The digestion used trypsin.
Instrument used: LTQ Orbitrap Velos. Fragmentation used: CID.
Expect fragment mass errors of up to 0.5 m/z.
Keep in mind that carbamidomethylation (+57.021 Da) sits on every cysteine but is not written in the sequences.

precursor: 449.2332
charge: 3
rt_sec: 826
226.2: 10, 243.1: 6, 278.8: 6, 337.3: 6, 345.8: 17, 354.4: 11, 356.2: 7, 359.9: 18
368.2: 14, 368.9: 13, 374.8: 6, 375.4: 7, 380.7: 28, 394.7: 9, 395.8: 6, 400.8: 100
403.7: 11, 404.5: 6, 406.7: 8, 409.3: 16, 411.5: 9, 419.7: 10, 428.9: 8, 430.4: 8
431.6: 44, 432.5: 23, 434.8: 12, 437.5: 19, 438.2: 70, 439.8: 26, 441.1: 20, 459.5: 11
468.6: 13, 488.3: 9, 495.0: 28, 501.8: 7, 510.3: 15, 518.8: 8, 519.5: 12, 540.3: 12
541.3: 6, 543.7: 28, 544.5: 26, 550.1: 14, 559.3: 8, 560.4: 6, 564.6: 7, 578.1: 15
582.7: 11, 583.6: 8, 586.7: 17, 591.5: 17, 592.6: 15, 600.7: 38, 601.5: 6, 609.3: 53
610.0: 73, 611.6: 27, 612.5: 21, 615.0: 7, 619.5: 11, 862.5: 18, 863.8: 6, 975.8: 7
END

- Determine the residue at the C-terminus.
  That is lysine (K).

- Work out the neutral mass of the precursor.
  Result 1344.678 Da; calc: (m/z − 1.00728) × 3.

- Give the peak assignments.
  - 243.1: b2
- 368.2: b7 2+
- 374.8: y6 2+
- 400.8: b11 3+
- 403.7: b8 2+ or y7 2+
- 431.6: y8 2+
- 468.6: b9 2+
- 488.3: y9 2+
- 518.8: b10 2+
- 540.3: y4
- 600.7: b11 2+
- 609.3: y11 2+
- 862.5: y8

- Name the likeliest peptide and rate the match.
  KNQIGGHAETYK, 0.99